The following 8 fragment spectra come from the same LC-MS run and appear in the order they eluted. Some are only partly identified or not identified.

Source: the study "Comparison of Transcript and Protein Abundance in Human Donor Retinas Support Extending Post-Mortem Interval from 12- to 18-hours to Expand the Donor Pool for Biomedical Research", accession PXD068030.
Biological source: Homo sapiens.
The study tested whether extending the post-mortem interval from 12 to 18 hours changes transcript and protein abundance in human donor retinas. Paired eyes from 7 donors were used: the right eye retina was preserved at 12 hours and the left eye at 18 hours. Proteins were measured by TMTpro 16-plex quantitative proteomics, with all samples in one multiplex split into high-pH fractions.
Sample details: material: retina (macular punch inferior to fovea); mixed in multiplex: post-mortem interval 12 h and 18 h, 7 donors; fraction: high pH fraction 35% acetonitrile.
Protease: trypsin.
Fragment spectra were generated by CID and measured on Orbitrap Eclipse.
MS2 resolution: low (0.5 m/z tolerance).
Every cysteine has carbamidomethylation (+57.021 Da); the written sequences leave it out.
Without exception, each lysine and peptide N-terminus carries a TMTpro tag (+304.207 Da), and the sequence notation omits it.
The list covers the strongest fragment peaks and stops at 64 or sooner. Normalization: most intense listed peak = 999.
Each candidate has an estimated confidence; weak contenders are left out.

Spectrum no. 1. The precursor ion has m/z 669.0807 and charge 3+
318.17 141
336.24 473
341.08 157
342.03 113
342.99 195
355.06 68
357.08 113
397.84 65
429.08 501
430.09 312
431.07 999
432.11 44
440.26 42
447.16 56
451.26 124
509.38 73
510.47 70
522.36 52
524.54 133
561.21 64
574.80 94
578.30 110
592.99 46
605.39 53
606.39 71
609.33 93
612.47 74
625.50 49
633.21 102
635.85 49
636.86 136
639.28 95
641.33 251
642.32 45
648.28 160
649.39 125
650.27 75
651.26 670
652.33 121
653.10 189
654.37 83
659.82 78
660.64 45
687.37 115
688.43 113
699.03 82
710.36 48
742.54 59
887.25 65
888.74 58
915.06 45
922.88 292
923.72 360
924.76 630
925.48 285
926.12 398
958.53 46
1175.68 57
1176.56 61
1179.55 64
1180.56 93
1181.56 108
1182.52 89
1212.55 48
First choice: GKPGVTFTSAK (confidence 85%)
Precursor mass error: +0.7 ppm; Bonds covered: 7 of 10; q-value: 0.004
Matched peaks:
318.17 141 unknown
336.24 473 unknown
341.08 157 unknown
342.03 113 unknown
342.99 195 unknown
355.06 68 unknown
357.08 113 unknown
397.84 65 b2++
429.08 501 y5++
430.09 312 unknown
431.07 999 unknown
432.11 44 unknown
440.26 42 unknown
447.16 56 unknown
451.26 124 y1
509.38 73 unknown
510.47 70 unknown
522.36 52 y2
524.54 133 b5++
561.21 64 unknown
574.80 94 b6++
578.30 110 unknown
592.99 46 unknown
605.39 53 unknown
606.39 71 y9++
609.33 93 y3
612.47 74 unknown
625.50 49 unknown
633.21 102 unknown
635.85 49 unknown
636.86 136 unknown
639.28 95 unknown
641.33 251 unknown
642.32 45 unknown
648.28 160 b7++
649.39 125 unknown
650.27 75 unknown
651.26 670 unknown
652.33 121 unknown
653.10 189 unknown
654.37 83 unknown
659.82 78 unknown
660.64 45 unknown
687.37 115 unknown
688.43 113 unknown
699.03 82 b8++
710.36 48 y4
742.54 59 b9++
887.25 65 unknown
888.74 58 unknown
915.06 45 unknown
922.88 292 unknown
923.72 360 unknown
924.76 630 unknown
925.48 285 unknown
926.12 398 unknown
958.53 46 y6
1175.68 57 unknown
1176.56 61 unknown
1179.55 64 unknown
1180.56 93 unknown
1181.56 108 unknown
1182.52 89 unknown
1212.55 48 unknown

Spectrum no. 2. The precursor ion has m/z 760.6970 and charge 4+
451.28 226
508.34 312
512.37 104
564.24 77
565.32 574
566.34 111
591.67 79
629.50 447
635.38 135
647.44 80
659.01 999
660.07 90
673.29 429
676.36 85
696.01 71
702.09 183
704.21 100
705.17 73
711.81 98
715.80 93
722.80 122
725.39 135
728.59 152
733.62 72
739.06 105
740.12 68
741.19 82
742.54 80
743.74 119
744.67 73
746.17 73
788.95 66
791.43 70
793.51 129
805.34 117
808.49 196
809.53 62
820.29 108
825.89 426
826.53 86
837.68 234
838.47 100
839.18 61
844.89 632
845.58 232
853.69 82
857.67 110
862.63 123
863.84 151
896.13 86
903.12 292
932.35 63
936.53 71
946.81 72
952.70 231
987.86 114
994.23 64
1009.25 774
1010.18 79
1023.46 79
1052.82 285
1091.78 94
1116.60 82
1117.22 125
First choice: ALPGQLKPFETLLSQN(+0.98)QGGK (confidence 60%) / ALPGQLKPFETLLSQNQ(+0.98)GGK (confidence 30%)
Too few site-determining ions to place the modification firmly.
Matched peaks (top candidate):
451.28 226 y1
508.34 312 y2
512.37 104 y7++
564.24 77 unknown
565.32 574 y3
566.34 111 y3 isotope
591.67 79 unknown
629.50 447 unknown
635.38 135 unknown
647.44 80 unknown
659.01 999 b7++
660.07 90 unknown
673.29 429 unknown
676.36 85 y4-NH3 or y10++
696.01 71 unknown
702.09 183 unknown
704.21 100 unknown
705.17 73 unknown
711.81 98 unknown
715.80 93 unknown
722.80 122 unknown
725.39 135 unknown
728.59 152 unknown
733.62 72 unknown
739.06 105 unknown
740.12 68 unknown
741.19 82 unknown
742.54 80 unknown
743.74 119 unknown
744.67 73 unknown
746.17 73 unknown
788.95 66 unknown
791.43 70 y5-NH3
793.51 129 unknown
805.34 117 unknown
808.49 196 y5
809.53 62 y5 isotope
820.29 108 unknown
825.89 426 unknown
826.53 86 unknown
837.68 234 unknown
838.47 100 unknown
839.18 61 unknown
844.89 632 unknown
845.58 232 b10++
853.69 82 unknown
857.67 110 unknown
862.63 123 y13++
863.84 151 unknown
896.13 86 b11++
903.12 292 unknown
932.35 63 unknown
936.53 71 y6
946.81 72 unknown
952.70 231 b12++
987.86 114 unknown
994.23 64 unknown
1009.25 774 b13++
1010.18 79 unknown
1023.46 79 y7
1052.82 285 b14++
1091.78 94 unknown
1116.60 82 b15++
1117.22 125 unknown

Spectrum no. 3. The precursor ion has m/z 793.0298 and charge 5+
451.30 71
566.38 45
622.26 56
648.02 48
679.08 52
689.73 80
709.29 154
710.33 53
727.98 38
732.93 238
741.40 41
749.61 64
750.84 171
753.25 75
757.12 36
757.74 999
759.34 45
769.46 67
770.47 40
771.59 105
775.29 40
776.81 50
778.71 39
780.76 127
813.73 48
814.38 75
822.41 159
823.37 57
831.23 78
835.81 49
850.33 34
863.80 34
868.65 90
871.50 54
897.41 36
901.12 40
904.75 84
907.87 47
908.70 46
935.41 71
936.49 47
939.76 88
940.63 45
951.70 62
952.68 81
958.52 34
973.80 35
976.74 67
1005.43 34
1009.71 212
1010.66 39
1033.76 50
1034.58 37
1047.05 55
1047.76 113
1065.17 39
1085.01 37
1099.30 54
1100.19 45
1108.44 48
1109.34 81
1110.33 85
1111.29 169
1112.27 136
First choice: IHWESASLLRSEETKENEGFTVTAEGK (confidence 20%) / REVSEHGRHLQQYFNLFVM(+15.99)YANLGVAEK via the M+1 peak (confidence 20%)
More than one sequence is compatible with the scan.
Matched peaks (top candidate):
451.30 71 y1
566.38 45 unknown
622.26 56 unknown
648.02 48 unknown
679.08 52 unknown
689.73 80 unknown
709.29 154 unknown
710.33 53 unknown
727.98 38 unknown
732.93 238 unknown
741.40 41 b3
749.61 64 unknown
750.84 171 unknown
753.25 75 unknown
757.12 36 unknown
757.74 999 unknown
759.34 45 unknown
769.46 67 unknown
770.47 40 unknown
771.59 105 unknown
775.29 40 unknown
776.81 50 unknown
778.71 39 unknown
780.76 127 unknown
813.73 48 unknown
814.38 75 unknown
822.41 159 y17+++
823.37 57 unknown
831.23 78 unknown
835.81 49 unknown
850.33 34 unknown
863.80 34 unknown
868.65 90 unknown
871.50 54 unknown
897.41 36 unknown
901.12 40 unknown
904.75 84 unknown
907.87 47 unknown
908.70 46 unknown
935.41 71 unknown
936.49 47 unknown
939.76 88 unknown
940.63 45 unknown
951.70 62 unknown
952.68 81 unknown
958.52 34 unknown
973.80 35 unknown
976.74 67 unknown
1005.43 34 unknown
1009.71 212 y7 or y13++
1010.66 39 unknown
1033.76 50 unknown
1034.58 37 unknown
1047.05 55 unknown
1047.76 113 unknown
1065.17 39 unknown
1085.01 37 unknown
1099.30 54 unknown
1100.19 45 unknown
1108.44 48 unknown
1109.34 81 unknown
1110.33 85 unknown
1111.29 169 unknown
1112.27 136 unknown

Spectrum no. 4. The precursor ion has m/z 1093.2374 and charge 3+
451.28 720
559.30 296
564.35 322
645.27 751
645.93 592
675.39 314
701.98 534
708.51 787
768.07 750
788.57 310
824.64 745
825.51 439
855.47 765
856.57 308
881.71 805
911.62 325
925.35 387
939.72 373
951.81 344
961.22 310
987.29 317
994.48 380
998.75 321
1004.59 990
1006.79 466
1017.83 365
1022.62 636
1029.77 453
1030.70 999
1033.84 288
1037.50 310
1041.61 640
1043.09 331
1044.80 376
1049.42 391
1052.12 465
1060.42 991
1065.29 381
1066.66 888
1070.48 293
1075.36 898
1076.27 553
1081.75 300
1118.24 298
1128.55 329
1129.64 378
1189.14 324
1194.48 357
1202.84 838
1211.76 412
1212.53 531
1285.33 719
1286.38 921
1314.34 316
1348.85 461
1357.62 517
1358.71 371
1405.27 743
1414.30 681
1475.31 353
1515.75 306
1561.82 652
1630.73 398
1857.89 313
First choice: TCAHLFTATINLN(+0.98)SANDSWFGSLK (confidence 65%) / TCAHLFTATIN(+0.98)LNSANDSWFGSLK (confidence 10%) / TCAHLFTATINLNSANDSWFGSLK via the M+1 peak (confidence 10%) / TCAHLFTATINLNSAN(+0.98)DSWFGSLK (confidence 5%)
Matched peaks (top candidate):
451.28 720 y1
559.30 296 b7-H2O++
564.35 322 y2
645.27 751 unknown
645.93 592 unknown
675.39 314 unknown
701.98 534 unknown
708.51 787 y4
768.07 750 b11++
788.57 310 unknown
824.64 745 b12++
825.51 439 unknown
855.47 765 y5
856.57 308 y5 isotope
881.71 805 unknown
911.62 325 unknown
925.35 387 b14++
939.72 373 unknown
951.81 344 unknown
961.22 310 b15++
987.29 317 unknown
994.48 380 unknown
998.75 321 unknown
1004.59 990 unknown
1006.79 466 unknown
1017.83 365 unknown
1022.62 636 unknown
1029.77 453 unknown
1030.70 999 unknown
1033.84 288 unknown
1037.50 310 unknown
1041.61 640 y6
1043.09 331 unknown
1044.80 376 unknown
1049.42 391 unknown
1052.12 465 unknown
1060.42 991 unknown
1065.29 381 unknown
1066.66 888 unknown
1070.48 293 unknown
1075.36 898 b17++
1076.27 553 unknown
1081.75 300 unknown
1118.24 298 unknown
1128.55 329 y7
1129.64 378 unknown
1189.14 324 unknown
1194.48 357 unknown
1202.84 838 unknown
1211.76 412 unknown
1212.53 531 b19++
1285.33 719 unknown
1286.38 921 unknown
1314.34 316 b21++
1348.85 461 unknown
1357.62 517 y9 or b22++
1358.71 371 unknown
1405.27 743 unknown
1414.30 681 b23++
1475.31 353 unknown
1515.75 306 y11
1561.82 652 unknown
1630.73 398 y12
1857.89 313 y14

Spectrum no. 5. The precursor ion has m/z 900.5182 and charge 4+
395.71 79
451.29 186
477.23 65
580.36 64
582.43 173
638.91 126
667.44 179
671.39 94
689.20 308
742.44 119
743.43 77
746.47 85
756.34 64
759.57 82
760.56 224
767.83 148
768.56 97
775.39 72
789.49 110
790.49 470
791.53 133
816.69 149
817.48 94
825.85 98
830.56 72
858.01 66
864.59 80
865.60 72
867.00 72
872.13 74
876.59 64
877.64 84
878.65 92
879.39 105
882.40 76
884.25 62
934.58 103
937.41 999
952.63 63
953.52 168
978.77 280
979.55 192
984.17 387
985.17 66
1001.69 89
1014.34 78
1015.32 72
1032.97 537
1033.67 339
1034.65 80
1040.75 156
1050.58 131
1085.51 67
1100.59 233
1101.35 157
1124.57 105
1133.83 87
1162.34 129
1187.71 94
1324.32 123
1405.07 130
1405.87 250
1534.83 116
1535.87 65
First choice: AAALQAGM(+15.99)EIGWLKPVIGSQYPLEK (confidence 99%)
Precursor mass error: +0.6 ppm; Bonds covered: 13 of 24; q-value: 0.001
Matched peaks:
395.71 79 y4++
451.29 186 y1
477.23 65 y5++
580.36 64 y2
582.43 173 b9++
638.91 126 unknown
667.44 179 unknown
671.39 94 unknown
689.20 308 unknown
742.44 119 b5-NH3
743.43 77 unknown
746.47 85 unknown
756.34 64 y14+++
759.57 82 b5
760.56 224 b12++
767.83 148 y11++
768.56 97 unknown
775.39 72 y15+++
789.49 110 unknown
790.49 470 y4
791.53 133 y4 isotope
816.69 149 unknown
817.48 94 unknown
825.85 98 unknown
830.56 72 b6
858.01 66 unknown
864.59 80 unknown
865.60 72 unknown
867.00 72 unknown
872.13 74 unknown
876.59 64 unknown
877.64 84 unknown
878.65 92 unknown
879.39 105 unknown
882.40 76 unknown
884.25 62 unknown
934.58 103 unknown
937.41 999 unknown
952.63 63 unknown
953.52 168 y5
978.77 280 unknown
979.55 192 unknown
984.17 387 y12++
985.17 66 unknown
1001.69 89 unknown
1014.34 78 unknown
1015.32 72 unknown
1032.97 537 b14++
1033.67 339 unknown
1034.65 80 unknown
1040.75 156 y13++
1050.58 131 unknown
1085.51 67 unknown
1100.59 233 unknown
1101.35 157 unknown
1124.57 105 unknown
1133.83 87 y14++
1162.34 129 y15++
1187.71 94 b17++
1324.32 123 unknown
1405.07 130 b21++
1405.87 250 unknown
1534.83 116 y11
1535.87 65 y11 isotope

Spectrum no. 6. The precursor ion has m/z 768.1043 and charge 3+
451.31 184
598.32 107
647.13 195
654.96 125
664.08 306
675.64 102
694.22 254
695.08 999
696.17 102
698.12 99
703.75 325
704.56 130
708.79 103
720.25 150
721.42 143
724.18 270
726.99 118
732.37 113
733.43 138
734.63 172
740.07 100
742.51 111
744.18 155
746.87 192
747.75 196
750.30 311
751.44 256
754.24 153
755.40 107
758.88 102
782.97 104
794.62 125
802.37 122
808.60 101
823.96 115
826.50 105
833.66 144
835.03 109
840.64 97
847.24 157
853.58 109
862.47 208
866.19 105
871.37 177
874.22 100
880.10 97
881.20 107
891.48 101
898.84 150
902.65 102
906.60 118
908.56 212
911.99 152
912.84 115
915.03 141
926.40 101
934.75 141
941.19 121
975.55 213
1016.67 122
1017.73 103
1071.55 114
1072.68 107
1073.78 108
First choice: LSFPLLPDHATALVEAFR via the M+1 peak (confidence 30%)
Matched peaks:
451.31 184 unknown
598.32 107 unknown
647.13 195 unknown
654.96 125 unknown
664.08 306 y12++
675.64 102 unknown
694.22 254 unknown
695.08 999 unknown
696.17 102 unknown
698.12 99 unknown
703.75 325 unknown
704.56 130 unknown
708.79 103 unknown
720.25 150 y13++
721.42 143 unknown
724.18 270 unknown
726.99 118 unknown
732.37 113 unknown
733.43 138 unknown
734.63 172 unknown
740.07 100 unknown
742.51 111 unknown
744.18 155 unknown
746.87 192 unknown
747.75 196 unknown
750.30 311 unknown
751.44 256 unknown
754.24 153 unknown
755.40 107 unknown
758.88 102 unknown
782.97 104 unknown
794.62 125 unknown
802.37 122 unknown
808.60 101 unknown
823.96 115 unknown
826.50 105 unknown
833.66 144 unknown
835.03 109 unknown
840.64 97 unknown
847.24 157 unknown
853.58 109 unknown
862.47 208 b5
866.19 105 unknown
871.37 177 unknown
874.22 100 unknown
880.10 97 unknown
881.20 107 unknown
891.48 101 unknown
898.84 150 unknown
902.65 102 unknown
906.60 118 y8
908.56 212 unknown
911.99 152 unknown
912.84 115 unknown
915.03 141 unknown
926.40 101 unknown
934.75 141 unknown
941.19 121 unknown
975.55 213 b6
1016.67 122 unknown
1017.73 103 unknown
1071.55 114 unknown
1072.68 107 unknown
1073.78 108 unknown

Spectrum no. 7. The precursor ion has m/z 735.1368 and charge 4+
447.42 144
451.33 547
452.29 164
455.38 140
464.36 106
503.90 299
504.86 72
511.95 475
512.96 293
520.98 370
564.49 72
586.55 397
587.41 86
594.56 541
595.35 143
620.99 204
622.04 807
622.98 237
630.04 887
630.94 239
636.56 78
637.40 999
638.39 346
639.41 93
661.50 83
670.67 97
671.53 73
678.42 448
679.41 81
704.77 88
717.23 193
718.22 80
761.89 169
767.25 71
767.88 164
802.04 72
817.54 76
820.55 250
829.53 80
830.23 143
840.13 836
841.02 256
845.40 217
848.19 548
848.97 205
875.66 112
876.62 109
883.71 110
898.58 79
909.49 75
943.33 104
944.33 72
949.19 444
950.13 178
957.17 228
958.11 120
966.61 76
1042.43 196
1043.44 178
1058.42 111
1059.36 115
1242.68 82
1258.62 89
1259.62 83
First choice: FM(+15.99)VQTIFAPPNTSDMEAVWK via the M+1 peak (confidence 85%) / FMVQTIFAPPNTSDM(+15.99)EAVWK via the M+1 peak (confidence 5%)
Too few site-determining ions to place the modification firmly.
Bonds covered: 5 of 19; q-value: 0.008
Matched peaks (top candidate):
447.42 144 unknown
451.33 547 y1
452.29 164 unknown
455.38 140 unknown
464.36 106 unknown
503.90 299 unknown
504.86 72 unknown
511.95 475 unknown
512.96 293 unknown
520.98 370 b6++
564.49 72 unknown
586.55 397 unknown
587.41 86 unknown
594.56 541 b7++
595.35 143 unknown
620.99 204 unknown
622.04 807 unknown
622.98 237 unknown
630.04 887 b8++
630.94 239 unknown
636.56 78 unknown
637.40 999 y2
638.39 346 y2 isotope
639.41 93 unknown
661.50 83 unknown
670.67 97 unknown
671.53 73 unknown
678.42 448 unknown
679.41 81 unknown
704.77 88 unknown
717.23 193 unknown
718.22 80 unknown
761.89 169 unknown
767.25 71 unknown
767.88 164 unknown
802.04 72 unknown
817.54 76 unknown
820.55 250 unknown
829.53 80 unknown
830.23 143 unknown
840.13 836 y12++
841.02 256 unknown
845.40 217 unknown
848.19 548 unknown
848.97 205 unknown
875.66 112 y13++
876.62 109 unknown
883.71 110 unknown
898.58 79 unknown
909.49 75 b5-H2O
943.33 104 unknown
944.33 72 unknown
949.19 444 y14++
950.13 178 unknown
957.17 228 unknown
958.11 120 unknown
966.61 76 unknown
1042.43 196 unknown
1043.44 178 unknown
1058.42 111 unknown
1059.36 115 unknown
1242.68 82 unknown
1258.62 89 b8
1259.62 83 b8 isotope

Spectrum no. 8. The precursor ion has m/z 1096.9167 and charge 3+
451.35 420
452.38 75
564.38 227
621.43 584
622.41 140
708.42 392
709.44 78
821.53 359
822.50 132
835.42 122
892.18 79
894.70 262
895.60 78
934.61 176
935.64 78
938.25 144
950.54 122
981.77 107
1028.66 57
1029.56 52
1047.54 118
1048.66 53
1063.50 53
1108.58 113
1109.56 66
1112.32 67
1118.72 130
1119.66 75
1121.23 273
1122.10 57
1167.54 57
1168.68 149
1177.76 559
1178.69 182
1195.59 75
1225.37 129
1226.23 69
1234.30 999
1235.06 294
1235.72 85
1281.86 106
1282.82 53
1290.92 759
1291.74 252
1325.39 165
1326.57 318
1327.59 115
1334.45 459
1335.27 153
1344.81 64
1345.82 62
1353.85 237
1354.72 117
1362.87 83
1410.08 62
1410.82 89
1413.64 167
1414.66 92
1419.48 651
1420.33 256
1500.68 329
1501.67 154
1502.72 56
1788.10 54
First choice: GTQLMN(+0.98)GTSMSSPNACGGIALILSGLK via the M+1 peak (confidence 90%)
Bonds covered: 16 of 26
Matched peaks:
451.35 420 y1
452.38 75 y1 isotope
564.38 227 y2
621.43 584 y3
622.41 140 y3 isotope
708.42 392 y4
709.44 78 y4 isotope
821.53 359 y5
822.50 132 y5 isotope
835.42 122 b5
892.18 79 b15++
894.70 262 y15++
895.60 78 unknown
934.61 176 y6
935.64 78 y6 isotope
938.25 144 y16++
950.54 122 b6
981.77 107 y17++
1028.66 57 unknown
1029.56 52 unknown
1047.54 118 y18++ or y7
1048.66 53 unknown
1063.50 53 unknown
1108.58 113 b8
1109.56 66 b8 isotope
1112.32 67 unknown
1118.72 130 y8
1119.66 75 y8 isotope
1121.23 273 b20++
1122.10 57 unknown
1167.54 57 a9
1168.68 149 b21-H2O++
1177.76 559 b21++
1178.69 182 unknown
1195.59 75 b9
1225.37 129 b22-H2O++
1226.23 69 unknown
1234.30 999 b22++
1235.06 294 unknown
1235.72 85 unknown
1281.86 106 b23-H2O++
1282.82 53 unknown
1290.92 759 b23++
1291.74 252 unknown
1325.39 165 b24-H2O++
1326.57 318 b10
1327.59 115 b10 isotope
1334.45 459 b24++
1335.27 153 unknown
1344.81 64 unknown
1345.82 62 unknown
1353.85 237 b25-H2O++
1354.72 117 unknown
1362.87 83 b25++
1410.08 62 unknown
1410.82 89 unknown
1413.64 167 b11
1414.66 92 b11 isotope
1419.48 651 b26++
1420.33 256 unknown
1500.68 329 b12
1501.67 154 b12 isotope
1502.72 56 unknown
1788.10 54 y15